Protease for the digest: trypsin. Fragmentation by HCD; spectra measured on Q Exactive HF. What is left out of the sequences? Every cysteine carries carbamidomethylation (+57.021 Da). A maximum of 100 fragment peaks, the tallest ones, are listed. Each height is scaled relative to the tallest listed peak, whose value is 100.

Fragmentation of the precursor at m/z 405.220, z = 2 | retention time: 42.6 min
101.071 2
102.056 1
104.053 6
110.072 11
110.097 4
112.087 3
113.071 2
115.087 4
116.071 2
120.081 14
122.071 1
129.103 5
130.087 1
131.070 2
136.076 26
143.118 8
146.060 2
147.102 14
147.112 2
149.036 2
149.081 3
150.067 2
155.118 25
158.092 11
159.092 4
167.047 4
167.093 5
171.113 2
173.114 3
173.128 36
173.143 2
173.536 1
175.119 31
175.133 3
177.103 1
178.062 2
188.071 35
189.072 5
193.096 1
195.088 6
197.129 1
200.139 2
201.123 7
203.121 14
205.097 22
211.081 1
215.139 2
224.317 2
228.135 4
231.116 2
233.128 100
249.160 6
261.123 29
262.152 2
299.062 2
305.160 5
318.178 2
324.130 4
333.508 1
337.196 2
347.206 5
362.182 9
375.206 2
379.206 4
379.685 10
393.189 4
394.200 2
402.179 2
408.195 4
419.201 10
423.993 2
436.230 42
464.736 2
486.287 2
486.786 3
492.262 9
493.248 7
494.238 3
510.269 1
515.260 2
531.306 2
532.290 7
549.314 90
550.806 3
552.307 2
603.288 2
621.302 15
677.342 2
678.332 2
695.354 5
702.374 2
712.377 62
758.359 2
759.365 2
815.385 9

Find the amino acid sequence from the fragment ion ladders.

Precursor (2+) at m/z 405.220: neutral mass 808.425 Da.

y series, read from the C-terminus, beginning at water plus a proton (19.018):
y1 175.119: +156.101 = R
y3 379.206: +204.087 = possibly F + G
y4 436.230: +57.024 = G
y5 549.314: +113.084 = L/I
y6 712.377: +163.063 = Y
Interval from the last y ion to the full peptide (MH+): 97.06 = P

The steps fix PYLG<204.087>R, where a mass stands for residues that they leave open. Each L may be isoleucine.

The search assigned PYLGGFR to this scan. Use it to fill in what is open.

GF accounts for the 204.087 gap (calc. 204.090).
Peptide mass: 808.423 Da (calculated).

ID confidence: firm, 99%
Fragment ions: 112.087 is imm. R-NH3 | 120.081 is imm. F | 136.076 is imm. Y | 143.118 is int. LG-CO | 158.092 is y1-NH3+ | 171.113 is int. LG | 175.119 is y1+ | 177.103 is int. GF-CO | 205.097 is int. GF | 228.135 is int. LGG | 233.128 is a2+ | 261.123 is b2+ | 305.160 is y2-NH3+ | 362.182 is y3-NH3+ | 375.206 is int. LGGF | 379.206 is y3+ | 419.201 is y4-NH3+ | 436.230 is y4+ | 532.290 is y5-NH3+ | 549.314 is y5+ | 695.354 is y6-NH3+ | 712.377 is y6+